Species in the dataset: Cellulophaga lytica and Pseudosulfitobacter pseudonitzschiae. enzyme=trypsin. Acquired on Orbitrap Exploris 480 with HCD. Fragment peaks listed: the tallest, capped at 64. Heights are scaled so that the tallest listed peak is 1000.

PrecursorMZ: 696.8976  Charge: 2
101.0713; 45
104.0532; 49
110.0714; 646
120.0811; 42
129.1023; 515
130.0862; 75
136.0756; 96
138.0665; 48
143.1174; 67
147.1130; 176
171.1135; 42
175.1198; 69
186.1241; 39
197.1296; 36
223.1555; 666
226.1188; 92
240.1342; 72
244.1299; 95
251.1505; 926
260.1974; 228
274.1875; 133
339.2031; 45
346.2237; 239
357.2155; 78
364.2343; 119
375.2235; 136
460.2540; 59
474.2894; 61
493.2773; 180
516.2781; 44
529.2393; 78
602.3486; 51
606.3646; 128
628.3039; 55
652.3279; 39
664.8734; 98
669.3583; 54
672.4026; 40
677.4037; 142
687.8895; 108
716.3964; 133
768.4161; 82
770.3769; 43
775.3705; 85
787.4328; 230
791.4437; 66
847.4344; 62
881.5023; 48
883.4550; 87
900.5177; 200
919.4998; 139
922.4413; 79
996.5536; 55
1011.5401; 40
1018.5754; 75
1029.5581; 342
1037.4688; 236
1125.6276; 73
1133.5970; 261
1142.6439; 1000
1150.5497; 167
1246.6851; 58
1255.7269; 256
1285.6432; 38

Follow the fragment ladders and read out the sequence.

Since the precursor at m/z 696.8976 has charge 2+, its neutral mass is 1391.781 Da.

With water plus a proton (19.018) as the starting point, the y ladder from the C-terminus reads:
y1 147.1130: +128.0952 = K
y2 260.1974: +113.0844 = L/I
y3 375.2235: +115.0261 = D
y4 474.2894: +99.0659 = V
y5 602.3486: +128.0592 = Q
y6 716.3964: +114.0478 = N
y7 787.4328: +71.0364 = A
y8 900.5177: +113.0849 = L/I
y9 1029.5581: +129.0404 = E
y10 1142.6439: +113.0858 = L/I
y11 1255.7269: +113.0830 = L/I
End of the y ladder to MH+: 137.06 = H

b series, N-terminal end first, starting from the mass of a proton (1.007):
b2 251.1505: +250.1432 = maybe H + L/I; order not shown
b3 364.2343: +113.0838 = L/I
b4 493.2773: +129.0430 = E
b5 606.3646: +113.0873 = L/I
b6 677.4037: +71.0391 = A
b7 791.4437: +114.0400 = N
b8 919.4998: +128.0561 = Q
b9 1018.5754: +99.0756 = V
b10 1133.5970: +115.0216 = D
b11 1246.6851: +113.0881 = L/I
Delta (MH+ - H2O - last b): 128.09 = K

Matched peptide: HLLELANQVDLK. Calculated mass: 1391.777 Da. Telling L from I takes more than these masses.

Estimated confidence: 0.99
What each peak is: 101.0713 immonium Q | 110.0714 immonium H | 129.1023 y1-H2O | 130.0862 y1-NH3 | 147.1130 y1 | 223.1555 a2 | 251.1505 b2 | 260.1974 y2 | 339.2031 b6 2+ | 346.2237 b3-H2O | 357.2155 y3-H2O | 364.2343 b3 | 375.2235 y3 | 460.2540 b8 2+ | 474.2894 y4 | 493.2773 b4 | 602.3486 y5 | 606.3646 b5 | 677.4037 b6 | 687.8895 precursor-H2O 2+ | 716.3964 y6 | 787.4328 y7 | 791.4437 b7 | 900.5177 y8 | 919.4998 b8 | 1011.5401 y9-H2O | 1018.5754 b9 | 1029.5581 y9 | 1133.5970 b10 | 1142.6439 y10 | 1246.6851 b11 | 1255.7269 y11